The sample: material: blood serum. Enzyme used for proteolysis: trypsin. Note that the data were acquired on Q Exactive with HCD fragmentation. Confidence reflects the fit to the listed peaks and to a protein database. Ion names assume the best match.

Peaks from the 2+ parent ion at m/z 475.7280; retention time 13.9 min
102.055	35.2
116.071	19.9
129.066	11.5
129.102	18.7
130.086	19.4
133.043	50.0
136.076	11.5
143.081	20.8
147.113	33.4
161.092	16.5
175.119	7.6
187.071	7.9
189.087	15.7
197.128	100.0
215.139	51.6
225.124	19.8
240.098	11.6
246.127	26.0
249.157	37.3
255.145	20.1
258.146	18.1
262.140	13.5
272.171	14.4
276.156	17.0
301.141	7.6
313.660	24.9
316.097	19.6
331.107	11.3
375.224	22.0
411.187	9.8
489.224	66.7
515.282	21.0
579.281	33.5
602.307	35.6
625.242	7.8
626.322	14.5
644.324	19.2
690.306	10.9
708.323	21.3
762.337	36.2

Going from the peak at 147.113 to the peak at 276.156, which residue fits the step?
The step is 129.043; glutamate (E) has residue mass 129.043 and matches it.

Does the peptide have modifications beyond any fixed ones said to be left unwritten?
Yes. Mods: oxidation on M5.

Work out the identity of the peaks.
147.11: y(1)+ +K
276.16: y(2)+ +E
375.22: y(3)+ +V
579.28: y(5)+ +GM[Oxidation]
708.32: y(6)+ +E
129.10: y(1)-H2O+
130.09: y(1)-NH3+
258.15: y(2)-H2O+
515.28: y(5)-CH4SO+
644.32: y(6)-CH4SO+
225.12: b(2)-H2O+
411.19: b(4)-H2O+
102.06: a(1)+
215.14: a(2)+

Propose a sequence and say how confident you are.
ELEGM[Oxidation]VEK
P(correct): 99%

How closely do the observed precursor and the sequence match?
The calculated m/z comes out at 475.7286, for an error of -1.3 ppm.

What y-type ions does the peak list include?
y1, y2, y3, y5 and y6.

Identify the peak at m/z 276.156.
The signal at m/z 276.156 is annotated y(2)+: the last 2 residues (EK), charge 1+.